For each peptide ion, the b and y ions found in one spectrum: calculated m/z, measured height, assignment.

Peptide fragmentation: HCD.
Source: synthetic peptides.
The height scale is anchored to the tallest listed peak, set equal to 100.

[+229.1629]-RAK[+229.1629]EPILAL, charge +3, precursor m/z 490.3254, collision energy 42
132.10 79 y1
193.64 7 b1^2
203.14 51 y2
316.22 1 y3
386.27 10 b1
407.79 14 b3^2
457.31 4 b2
472.31 68 b4^2
506.83 4 y7^2
520.83 81 b5^2
577.38 100 b6^2
633.92 20 b7^2
669.44 4 b8^2
943.61 1 b4
1083.70 2 y8
1153.75 2 b6

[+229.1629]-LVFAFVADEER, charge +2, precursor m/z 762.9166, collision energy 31
175.12 35 y1
304.16 24 y2
343.25 100 b1
433.20 26 y3
442.32 33 b2
589.39 10 b3
660.43 14 b4
807.50 10 b5
906.57 9 b6
977.60 5 b7
1083.51 16 y9
1092.63 11 b8
1182.58 20 y10
1221.67 4 b9

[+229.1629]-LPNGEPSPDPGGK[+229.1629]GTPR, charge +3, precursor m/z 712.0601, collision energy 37
272.17 2 y2
343.25 15 b1
499.80 100 y8^2
554.35 1 b3
605.84 2 y10^2
611.37 2 b4
697.88 7 y12^2
740.41 10 b5
896.46 8 y16^2
998.59 7 y8
1136.58 10 b9

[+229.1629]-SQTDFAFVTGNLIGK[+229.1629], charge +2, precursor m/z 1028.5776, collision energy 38
317.20 23 b1
376.28 35 y1
433.30 82 y2
445.26 27 b2
546.31 10 b3
546.38 30 y3
589.36 5 y9^2
659.47 15 y4
661.34 100 b4
773.51 8 y5
808.40 37 b5
830.53 21 y6
879.44 57 b6
931.58 30 y7
1026.51 45 b7
1030.65 13 y8
1125.58 23 b8
1177.71 13 y9
1226.63 8 b9
1248.75 6 y10
1283.65 2 b10
1395.82 9 y11
1397.69 12 b11
1510.77 7 b12

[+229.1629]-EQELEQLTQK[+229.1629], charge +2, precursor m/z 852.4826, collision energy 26
359.21 68 b1
376.28 100 y1
487.27 39 b2
504.33 49 y2
605.38 82 y3
616.31 76 b3
673.38 14 y9^2
718.47 46 y4
729.40 53 b4
846.52 62 y5
858.44 70 b5
975.57 45 y6
986.50 64 b6
1088.65 43 y7
1099.58 50 b7
1200.63 29 b8
1217.69 24 y8
1328.69 32 b9
1345.75 28 y9

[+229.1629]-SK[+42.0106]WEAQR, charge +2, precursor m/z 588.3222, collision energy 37
175.12 100 y1
303.18 6 y2
317.20 20 b1
374.21 57 y3
401.72 7 b4^2
487.31 54 b2
503.26 9 y4
673.39 28 b3
689.34 13 y5
802.43 37 b4
859.44 5 y6
873.47 16 b5
1001.53 12 b6

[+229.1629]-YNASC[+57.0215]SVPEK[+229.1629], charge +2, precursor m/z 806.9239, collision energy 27
376.28 29 y1
393.23 20 b1
505.32 2 y2
507.28 13 b2
578.31 12 b3
602.37 100 y3
665.35 8 b4
701.44 7 y4
788.47 9 y5
825.38 7 b5
912.41 14 b6
948.50 6 y6
1011.48 38 b7
1035.53 8 y7
1106.57 5 y8
1220.61 7 y9
1237.57 6 b9

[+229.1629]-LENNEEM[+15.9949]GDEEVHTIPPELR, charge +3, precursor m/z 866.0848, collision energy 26
288.20 30 y2
481.77 20 y8^2
611.35 100 y5
724.44 20 y6
825.48 30 y7
886.39 20 b13^2
936.91 20 b14^2
962.54 20 y8
993.45 40 b15^2

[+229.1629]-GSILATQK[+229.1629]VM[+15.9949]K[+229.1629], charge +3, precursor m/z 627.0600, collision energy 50
287.19 31 b1
374.22 99 b2
376.28 30 y1
487.31 100 b3
600.39 84 b4
629.40 7 b8^2
671.43 52 b5
678.93 1 b9^2
753.48 1 y9^2
772.48 26 b6
900.54 17 b7

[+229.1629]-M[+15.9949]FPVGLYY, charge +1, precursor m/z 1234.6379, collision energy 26
345.14 3 y2
377.21 43 b1
524.27 95 b2
621.33 7 b3
711.37 53 y6
720.40 59 b4
777.42 31 b5
858.44 54 y7
890.50 100 b6
1053.56 93 b7